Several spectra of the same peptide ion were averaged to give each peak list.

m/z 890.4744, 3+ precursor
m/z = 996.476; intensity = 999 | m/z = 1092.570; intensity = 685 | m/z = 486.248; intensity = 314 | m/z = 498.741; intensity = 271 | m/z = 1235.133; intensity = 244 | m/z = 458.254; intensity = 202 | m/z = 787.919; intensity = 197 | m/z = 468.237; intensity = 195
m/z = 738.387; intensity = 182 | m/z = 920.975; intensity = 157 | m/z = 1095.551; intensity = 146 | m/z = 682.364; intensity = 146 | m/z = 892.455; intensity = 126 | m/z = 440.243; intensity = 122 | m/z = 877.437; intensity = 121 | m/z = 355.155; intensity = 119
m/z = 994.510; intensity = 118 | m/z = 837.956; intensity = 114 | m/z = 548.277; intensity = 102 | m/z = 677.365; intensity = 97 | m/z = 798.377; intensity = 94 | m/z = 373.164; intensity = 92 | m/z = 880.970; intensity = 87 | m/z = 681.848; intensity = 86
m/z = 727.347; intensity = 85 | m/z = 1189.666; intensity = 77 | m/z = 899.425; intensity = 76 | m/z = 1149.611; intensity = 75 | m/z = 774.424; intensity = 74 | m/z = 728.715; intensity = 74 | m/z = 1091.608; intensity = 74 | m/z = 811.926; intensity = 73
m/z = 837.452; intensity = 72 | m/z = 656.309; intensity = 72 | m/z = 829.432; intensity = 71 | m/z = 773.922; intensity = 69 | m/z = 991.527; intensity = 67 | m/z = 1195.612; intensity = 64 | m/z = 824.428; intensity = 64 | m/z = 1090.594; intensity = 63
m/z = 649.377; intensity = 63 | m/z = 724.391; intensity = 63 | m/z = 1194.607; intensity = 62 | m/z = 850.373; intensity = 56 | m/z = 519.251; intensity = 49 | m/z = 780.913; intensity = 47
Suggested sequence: SLN(deam)GLPVFPHVAEIVVPTAAHWADK
ID confidence: almost certain
Modifications: deamidation on N3
Chemical formula: C125H189N31O34
Residues the ladder does not order: S1-L2, N3-G4, P6-V7, P9-E13, W22-K25
Annotation: 996.476 y9, 1092.570 y20 2+, 486.248 b5, 498.741 y9 2+, 1235.133 y23 2+, 458.254 a5, 787.919 b15 2+, 468.237 b5-H2O, 738.387 b14 2+, 920.975 y17 2+, 1095.551 y10, 682.364 b7, 355.155 b4-H2O, 994.510 y18 2+, 837.956 b16 2+ 13C, 548.277 y10 2+, 677.365 internal PVFPHV, 798.377 y7, 373.164 b4, 681.848 b13 2+, 727.347 y6, 899.425 y8, 837.452 b16 2+, 656.309 y5, 829.432 b8, 1195.612 b23-H2O 2+, 1194.607 y11, 519.251 y4

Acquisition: The specimen is from Zea mays. For these spectra the fragmentation method was CID.